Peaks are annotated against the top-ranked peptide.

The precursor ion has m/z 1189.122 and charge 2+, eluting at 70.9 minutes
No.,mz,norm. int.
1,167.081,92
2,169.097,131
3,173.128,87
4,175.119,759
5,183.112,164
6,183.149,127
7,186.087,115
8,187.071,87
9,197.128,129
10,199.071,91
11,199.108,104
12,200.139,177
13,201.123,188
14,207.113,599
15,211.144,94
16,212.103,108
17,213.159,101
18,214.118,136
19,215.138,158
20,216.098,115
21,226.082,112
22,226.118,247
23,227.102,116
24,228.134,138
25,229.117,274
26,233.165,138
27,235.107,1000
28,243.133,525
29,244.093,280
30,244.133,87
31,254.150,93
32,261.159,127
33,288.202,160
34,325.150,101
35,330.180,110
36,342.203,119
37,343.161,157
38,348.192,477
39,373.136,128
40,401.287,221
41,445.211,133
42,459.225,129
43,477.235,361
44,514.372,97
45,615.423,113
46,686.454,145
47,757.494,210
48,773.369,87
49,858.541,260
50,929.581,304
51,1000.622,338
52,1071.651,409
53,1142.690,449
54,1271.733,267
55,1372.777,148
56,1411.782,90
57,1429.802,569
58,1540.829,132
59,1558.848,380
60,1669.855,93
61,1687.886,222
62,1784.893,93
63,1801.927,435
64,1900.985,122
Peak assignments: y1 +R = 175.119 | y2 +L = 288.202 | y3 +L = 401.287 | y4 +I = 514.372 | y5 +T = 615.423 | y6 +A = 686.454 | y7 +A = 757.494 | y8 +T = 858.541 | y9 +A = 929.581 | y10 +A = 1000.622 | y11 +A = 1071.651 | y12 +A = 1142.690 | y13 +E = 1271.733 | y14 +T = 1372.777 | y15 +G = 1429.802 | y16 +E = 1558.848 | y17 +E = 1687.886 | y18 +N = 1801.927 | y19 +V = 1900.985 | b2 +SF = 235.107 | b3 +I = 348.192 | b4 +E = 477.235 | y15-H2O = 1411.782 | y16-H2O = 1540.829 | y18-NH3 = 1784.893 | b3-H2O = 330.180 | b4-H2O = 459.225 | a2 = 207.113 | int(EG) = 187.071 | int(TI-H2O) = 197.128 | int(EV-CO) = 201.123 | int(VN) = 214.118 | int(TI) = 215.138 | int(NE-CO) = 216.098 | int(NE-H2O) = 226.082 | int(EV) = 229.117 | int(FI-CO) = 233.165 | int(IE) = 243.133 | int(NE) = 244.093 | int(FI) = 261.159 | int(EVN-H2O) = 325.150 | int(IEV) = 342.203 | int(EVN) = 343.161 | int(NEE) = 373.136
Rank 1: SFIEVNEEGTEAAAATAATILLR (confident)
Formula: C103H169N27O37 | Calculated monoisotopic mass: 2376.2173 Da | Backbone bonds with an ion: 21 of 22 | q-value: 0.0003 | Order not fixed by the main ion series: S1-F2

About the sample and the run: The digestion used trypsin. Fragmentation used: HCD.